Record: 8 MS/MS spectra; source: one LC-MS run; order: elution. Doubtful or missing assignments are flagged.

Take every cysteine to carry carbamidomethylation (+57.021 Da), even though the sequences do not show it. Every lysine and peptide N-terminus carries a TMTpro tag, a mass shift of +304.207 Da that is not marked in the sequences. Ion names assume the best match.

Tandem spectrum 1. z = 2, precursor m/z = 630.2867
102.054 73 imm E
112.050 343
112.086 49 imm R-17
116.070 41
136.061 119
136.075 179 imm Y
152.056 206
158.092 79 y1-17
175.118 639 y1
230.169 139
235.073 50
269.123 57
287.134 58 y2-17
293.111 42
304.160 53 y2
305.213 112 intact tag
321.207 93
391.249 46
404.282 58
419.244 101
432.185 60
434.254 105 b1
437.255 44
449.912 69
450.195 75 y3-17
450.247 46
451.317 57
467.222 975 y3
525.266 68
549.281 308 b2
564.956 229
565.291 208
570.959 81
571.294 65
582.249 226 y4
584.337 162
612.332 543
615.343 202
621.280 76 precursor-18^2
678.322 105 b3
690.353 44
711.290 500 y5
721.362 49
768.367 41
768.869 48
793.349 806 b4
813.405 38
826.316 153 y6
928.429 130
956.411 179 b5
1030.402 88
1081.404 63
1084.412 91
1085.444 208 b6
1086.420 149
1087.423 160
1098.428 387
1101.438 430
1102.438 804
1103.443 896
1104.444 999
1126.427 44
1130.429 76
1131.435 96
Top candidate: EDEDYER
Posterior probability: 99%

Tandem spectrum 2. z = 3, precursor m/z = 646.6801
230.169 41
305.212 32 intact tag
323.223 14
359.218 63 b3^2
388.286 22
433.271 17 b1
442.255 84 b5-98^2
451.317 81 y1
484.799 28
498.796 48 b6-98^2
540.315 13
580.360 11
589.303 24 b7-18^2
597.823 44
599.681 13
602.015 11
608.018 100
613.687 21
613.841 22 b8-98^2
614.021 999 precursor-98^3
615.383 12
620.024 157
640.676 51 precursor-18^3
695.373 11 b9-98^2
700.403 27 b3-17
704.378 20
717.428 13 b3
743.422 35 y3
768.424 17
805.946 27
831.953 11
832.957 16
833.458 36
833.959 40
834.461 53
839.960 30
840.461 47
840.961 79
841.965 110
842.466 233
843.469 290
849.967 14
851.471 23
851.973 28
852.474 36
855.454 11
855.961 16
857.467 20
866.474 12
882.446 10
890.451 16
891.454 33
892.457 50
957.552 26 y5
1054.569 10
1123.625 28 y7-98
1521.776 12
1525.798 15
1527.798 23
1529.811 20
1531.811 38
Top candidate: QQRPS(+79.97)LTEYK
Posterior probability: 98%

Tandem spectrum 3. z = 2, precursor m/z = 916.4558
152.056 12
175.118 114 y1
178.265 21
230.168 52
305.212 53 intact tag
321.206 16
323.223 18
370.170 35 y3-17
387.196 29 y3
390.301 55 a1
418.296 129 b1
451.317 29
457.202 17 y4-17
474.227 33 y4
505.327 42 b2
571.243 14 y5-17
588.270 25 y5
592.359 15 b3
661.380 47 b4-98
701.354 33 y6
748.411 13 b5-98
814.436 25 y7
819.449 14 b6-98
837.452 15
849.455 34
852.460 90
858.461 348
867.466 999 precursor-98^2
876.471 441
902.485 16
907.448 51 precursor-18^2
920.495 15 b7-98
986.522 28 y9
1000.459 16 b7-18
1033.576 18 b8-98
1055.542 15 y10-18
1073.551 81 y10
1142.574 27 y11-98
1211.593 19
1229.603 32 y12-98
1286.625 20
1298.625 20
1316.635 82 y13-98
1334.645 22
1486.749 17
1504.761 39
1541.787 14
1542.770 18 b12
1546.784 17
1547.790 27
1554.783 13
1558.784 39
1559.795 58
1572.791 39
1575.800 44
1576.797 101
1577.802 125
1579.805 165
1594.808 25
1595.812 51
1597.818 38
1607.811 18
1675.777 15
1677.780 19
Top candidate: LSSS(+79.97)SATLLNSPDR
Posterior probability: 95%

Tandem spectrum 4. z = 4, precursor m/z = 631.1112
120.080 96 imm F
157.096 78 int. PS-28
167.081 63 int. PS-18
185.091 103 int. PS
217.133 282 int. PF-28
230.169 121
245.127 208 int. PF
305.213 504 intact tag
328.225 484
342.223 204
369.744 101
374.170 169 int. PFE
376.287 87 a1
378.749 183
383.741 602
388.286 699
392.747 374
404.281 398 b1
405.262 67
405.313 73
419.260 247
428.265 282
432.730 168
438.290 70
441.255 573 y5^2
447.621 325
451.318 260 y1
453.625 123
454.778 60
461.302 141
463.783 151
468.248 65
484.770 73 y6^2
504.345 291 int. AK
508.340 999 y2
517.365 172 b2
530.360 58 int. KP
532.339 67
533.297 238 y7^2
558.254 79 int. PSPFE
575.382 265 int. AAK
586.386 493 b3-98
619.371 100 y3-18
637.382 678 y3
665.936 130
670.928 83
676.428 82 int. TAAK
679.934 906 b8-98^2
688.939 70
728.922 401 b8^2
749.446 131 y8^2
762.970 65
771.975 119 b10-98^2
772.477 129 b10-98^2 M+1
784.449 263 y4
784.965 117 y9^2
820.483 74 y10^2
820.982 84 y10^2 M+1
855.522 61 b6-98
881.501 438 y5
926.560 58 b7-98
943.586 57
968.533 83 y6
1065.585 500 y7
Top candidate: VLS(+79.97)PTAAKPSPFEGK
Posterior probability: 99%

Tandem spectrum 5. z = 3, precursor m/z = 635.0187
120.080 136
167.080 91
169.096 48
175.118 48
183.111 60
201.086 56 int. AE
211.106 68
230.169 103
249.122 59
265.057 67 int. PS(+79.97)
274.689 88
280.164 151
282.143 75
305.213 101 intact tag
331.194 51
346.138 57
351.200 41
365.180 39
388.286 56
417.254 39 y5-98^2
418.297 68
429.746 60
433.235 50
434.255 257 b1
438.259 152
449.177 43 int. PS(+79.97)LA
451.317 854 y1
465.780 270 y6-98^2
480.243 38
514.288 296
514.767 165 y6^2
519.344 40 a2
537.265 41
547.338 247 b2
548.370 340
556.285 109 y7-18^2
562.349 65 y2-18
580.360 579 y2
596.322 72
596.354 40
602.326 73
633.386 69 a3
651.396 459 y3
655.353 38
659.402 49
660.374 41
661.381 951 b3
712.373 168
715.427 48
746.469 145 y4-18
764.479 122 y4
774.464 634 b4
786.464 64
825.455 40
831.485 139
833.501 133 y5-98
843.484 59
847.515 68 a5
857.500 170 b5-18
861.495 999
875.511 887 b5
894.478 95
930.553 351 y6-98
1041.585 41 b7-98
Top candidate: EINITPS(+79.97)LAEK
Posterior probability: 99%

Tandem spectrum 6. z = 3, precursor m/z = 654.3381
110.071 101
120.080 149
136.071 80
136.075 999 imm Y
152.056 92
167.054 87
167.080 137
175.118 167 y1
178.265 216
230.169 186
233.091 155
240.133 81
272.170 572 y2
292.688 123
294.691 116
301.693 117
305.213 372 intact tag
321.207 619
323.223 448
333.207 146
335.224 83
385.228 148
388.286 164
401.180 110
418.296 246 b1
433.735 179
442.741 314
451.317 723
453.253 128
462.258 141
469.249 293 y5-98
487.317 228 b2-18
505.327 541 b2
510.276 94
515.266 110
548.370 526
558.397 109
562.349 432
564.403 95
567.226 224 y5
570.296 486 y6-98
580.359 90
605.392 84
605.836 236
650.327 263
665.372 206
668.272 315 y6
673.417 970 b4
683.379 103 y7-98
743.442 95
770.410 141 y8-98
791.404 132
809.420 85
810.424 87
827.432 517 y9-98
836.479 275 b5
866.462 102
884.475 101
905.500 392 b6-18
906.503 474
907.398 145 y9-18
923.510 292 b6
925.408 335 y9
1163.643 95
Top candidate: LSPAYSLGSLTGAS(+79.97)PR
Posterior probability: 98%

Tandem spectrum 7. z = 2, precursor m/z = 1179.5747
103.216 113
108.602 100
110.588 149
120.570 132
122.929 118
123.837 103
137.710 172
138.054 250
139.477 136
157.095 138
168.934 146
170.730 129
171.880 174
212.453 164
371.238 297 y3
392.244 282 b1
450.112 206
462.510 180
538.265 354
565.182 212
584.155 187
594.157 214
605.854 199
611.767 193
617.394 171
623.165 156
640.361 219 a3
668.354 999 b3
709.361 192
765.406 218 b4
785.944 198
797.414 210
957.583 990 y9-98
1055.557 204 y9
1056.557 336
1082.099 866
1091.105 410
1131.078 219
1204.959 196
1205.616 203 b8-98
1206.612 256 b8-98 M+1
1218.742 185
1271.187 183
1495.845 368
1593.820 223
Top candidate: SFEPPPYT(+79.97)PPPILS(+79.97)PVR
Posterior probability: 70%

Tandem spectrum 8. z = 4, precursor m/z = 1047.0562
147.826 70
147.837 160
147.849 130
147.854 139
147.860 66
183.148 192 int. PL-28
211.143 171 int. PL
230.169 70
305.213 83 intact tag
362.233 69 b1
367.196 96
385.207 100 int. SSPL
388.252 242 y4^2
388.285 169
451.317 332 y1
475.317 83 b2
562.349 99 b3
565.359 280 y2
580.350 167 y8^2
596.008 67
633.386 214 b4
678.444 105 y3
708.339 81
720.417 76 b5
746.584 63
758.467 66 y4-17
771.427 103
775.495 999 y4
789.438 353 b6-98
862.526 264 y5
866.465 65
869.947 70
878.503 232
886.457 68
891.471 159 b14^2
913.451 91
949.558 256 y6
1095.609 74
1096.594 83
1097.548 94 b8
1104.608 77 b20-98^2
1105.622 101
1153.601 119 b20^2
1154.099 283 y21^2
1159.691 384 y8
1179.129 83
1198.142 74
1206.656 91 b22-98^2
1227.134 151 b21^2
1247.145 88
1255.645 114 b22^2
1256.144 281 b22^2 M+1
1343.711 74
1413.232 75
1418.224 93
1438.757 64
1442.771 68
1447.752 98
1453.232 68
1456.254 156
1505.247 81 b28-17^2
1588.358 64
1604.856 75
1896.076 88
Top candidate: GISASS(+79.97)PLQTSIVRPAGLADFGPSSASSPLSSPLNK
Posterior probability: 95%

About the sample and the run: Recorded for this sample: fraction: 1. Digestion of the proteins employed trypsin. Ion dissociation was performed by HCD.